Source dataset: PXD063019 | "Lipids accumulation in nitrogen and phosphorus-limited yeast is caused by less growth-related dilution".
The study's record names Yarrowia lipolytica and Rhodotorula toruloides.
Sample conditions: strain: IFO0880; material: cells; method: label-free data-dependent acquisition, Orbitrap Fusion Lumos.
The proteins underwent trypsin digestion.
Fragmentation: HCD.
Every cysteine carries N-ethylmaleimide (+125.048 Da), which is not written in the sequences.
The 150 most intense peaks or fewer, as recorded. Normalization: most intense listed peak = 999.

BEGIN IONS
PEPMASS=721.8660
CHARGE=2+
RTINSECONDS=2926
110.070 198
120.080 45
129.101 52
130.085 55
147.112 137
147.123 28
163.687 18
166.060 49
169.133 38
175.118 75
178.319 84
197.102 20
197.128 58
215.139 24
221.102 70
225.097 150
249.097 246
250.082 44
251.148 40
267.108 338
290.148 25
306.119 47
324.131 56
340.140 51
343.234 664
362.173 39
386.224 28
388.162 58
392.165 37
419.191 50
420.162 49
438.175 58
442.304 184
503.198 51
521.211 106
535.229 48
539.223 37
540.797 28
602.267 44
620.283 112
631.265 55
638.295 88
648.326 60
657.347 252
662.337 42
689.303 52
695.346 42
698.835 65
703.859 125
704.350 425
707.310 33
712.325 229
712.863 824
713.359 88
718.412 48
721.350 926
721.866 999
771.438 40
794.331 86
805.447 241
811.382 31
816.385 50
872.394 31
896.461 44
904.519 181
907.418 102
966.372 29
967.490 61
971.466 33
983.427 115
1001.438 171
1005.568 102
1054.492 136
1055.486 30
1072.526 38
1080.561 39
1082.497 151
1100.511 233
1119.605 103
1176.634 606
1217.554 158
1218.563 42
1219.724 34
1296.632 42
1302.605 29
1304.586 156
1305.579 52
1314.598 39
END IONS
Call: EHGNTVSFEVPVK
ID confidence: high, 99%
Other possibilities: none
Modified residues: none
Theoretical neutral mass: 1441.7201 Da
Precursor error: -1.9 ppm
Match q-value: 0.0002
Neutral mass: 1441.717 Da
Order taken from the database: P11-V12
Peaks accounted for:
y1: 147.112
y3: 343.234
y4: 442.304
y6: 718.412
y7: 805.447
y8: 904.519
y9: 1005.568
y10: 1119.605
y11: 1176.634
y12(2+): 657.347
b2: 267.108
b3: 324.131
b4: 438.175
b5: 539.223
b6: 638.295
b8: 872.394
b9: 1001.438
b10: 1100.511
b12: 1296.632
y1-H2O: 129.101
y1-NH3: 130.085
b2-H2O: 249.097
b3-H2O: 306.119
b4-H2O: 420.162
b5-H2O: 521.211
b6-H2O: 620.283
b7-H2O: 707.310
b9-H2O: 983.427
b10-H2O: 1082.497
precursor-H2O(2+): 712.863
precursor(2+): 721.866
VP-CO internal: 169.133
VP internal: 197.128
imm H: 110.070
imm F: 120.080
precursor-H2O(2+) isotope: 713.359